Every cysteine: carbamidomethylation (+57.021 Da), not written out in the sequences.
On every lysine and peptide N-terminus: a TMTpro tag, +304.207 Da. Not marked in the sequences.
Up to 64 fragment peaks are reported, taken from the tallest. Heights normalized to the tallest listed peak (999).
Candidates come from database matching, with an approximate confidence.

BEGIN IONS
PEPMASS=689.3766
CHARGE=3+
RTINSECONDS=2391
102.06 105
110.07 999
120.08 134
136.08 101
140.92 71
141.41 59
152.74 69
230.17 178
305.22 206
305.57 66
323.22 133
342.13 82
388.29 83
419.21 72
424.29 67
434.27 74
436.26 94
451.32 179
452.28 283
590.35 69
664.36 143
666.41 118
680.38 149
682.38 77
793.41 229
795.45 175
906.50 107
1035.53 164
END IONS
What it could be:
#1 FPDELEHVESAGK - very strong
Modified residues: only the fixed ones; Elemental formula: C80[13C]14H146N18[15N]4O29; Theoretical neutral mass: 2065.0977 Da; Explained intensity: 68%; Protein: Protein diaphanous homolog 2 (Diaph2, O70566)
Fragment matches: imm E = 102.06, imm H = 110.07, imm F = 120.08, intact tag = 305.22, a1 = 424.29, y1 = 451.32, b1 = 452.28, b3 = 664.36, y4 = 666.41, b4 = 793.41, y5 = 795.45, b5 = 906.50, b6 = 1035.53

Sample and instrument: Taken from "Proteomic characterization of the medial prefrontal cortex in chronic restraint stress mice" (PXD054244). Species: Mus musculus. Experimental condition: material: medial prefrontal cortex. The enzyme used for digestion was trypsin. Acquisition was done on Orbitrap Fusion Lumos.